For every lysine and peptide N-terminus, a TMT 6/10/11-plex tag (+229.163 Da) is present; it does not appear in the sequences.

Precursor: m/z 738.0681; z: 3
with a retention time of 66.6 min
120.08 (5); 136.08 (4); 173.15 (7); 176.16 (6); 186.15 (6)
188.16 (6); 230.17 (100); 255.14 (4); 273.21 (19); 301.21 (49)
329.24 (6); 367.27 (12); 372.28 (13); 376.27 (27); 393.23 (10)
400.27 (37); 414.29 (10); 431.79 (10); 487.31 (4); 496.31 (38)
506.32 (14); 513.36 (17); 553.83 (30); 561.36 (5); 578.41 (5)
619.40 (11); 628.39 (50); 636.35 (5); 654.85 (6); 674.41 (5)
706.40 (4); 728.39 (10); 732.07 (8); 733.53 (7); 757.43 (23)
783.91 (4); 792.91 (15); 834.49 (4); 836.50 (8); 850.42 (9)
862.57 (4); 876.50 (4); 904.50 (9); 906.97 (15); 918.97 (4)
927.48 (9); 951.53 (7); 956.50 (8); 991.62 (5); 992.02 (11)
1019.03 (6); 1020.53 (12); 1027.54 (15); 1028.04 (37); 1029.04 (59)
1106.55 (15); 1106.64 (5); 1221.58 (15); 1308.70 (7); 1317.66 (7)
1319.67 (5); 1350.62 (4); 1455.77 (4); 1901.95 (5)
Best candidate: AVLDEFSDDEEKK
Probability: 0.99
PTMs: only the fixed ones
Elemental formula: C89[13C]12H161N18[15N]3O33
Error: -2.5 ppm
Explained intensity: 67%
Bonds covered: 11 of 12
Neutral mass: 2211.182 Da
What each peak is: imm. F = 120.08 | tag ion = 230.17 | a1 = 273.21 | b1 = 301.21 | y2(2+) = 367.27 | a2 = 372.28 | y1 = 376.27 | b2 = 400.27 | y3(2+) = 431.79 | y4-18(2+) = 487.31 | y4(2+) = 496.31 | b3 = 513.36 | y5(2+) = 553.83 | b4 = 628.39 | y7(2+) = 654.85 | y8(2+) = 728.39 | precursor-18(3+) = 732.07 | y2 = 733.53 | b5 = 757.43 | y9-18(2+) = 783.91 | y9(2+) = 792.91 | y10(2+) = 850.42 | y3 = 862.57 | a6 = 876.50 | b6 = 904.50 | y11(2+) = 906.97 | b12(2+) = 918.97 | y12(2+) = 956.50 | y4 = 991.62 | b8 = 1106.55 | y5 = 1106.64 | b9 = 1221.58 | y7 = 1308.70 | b10 = 1350.62 | y8 = 1455.77

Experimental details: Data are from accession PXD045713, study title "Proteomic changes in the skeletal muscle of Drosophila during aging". The analysed material came from Drosophila melanogaster. Sample conditions: run type: fraction series; strain: w1118; material: thorax (skeletal muscle), male; mixed conditions: age 1 week and 8 weeks; fraction: 4. The proteins were cleaved with trypsin. The measurements used Orbitrap Fusion as the mass spectrometer and HCD for fragmentation.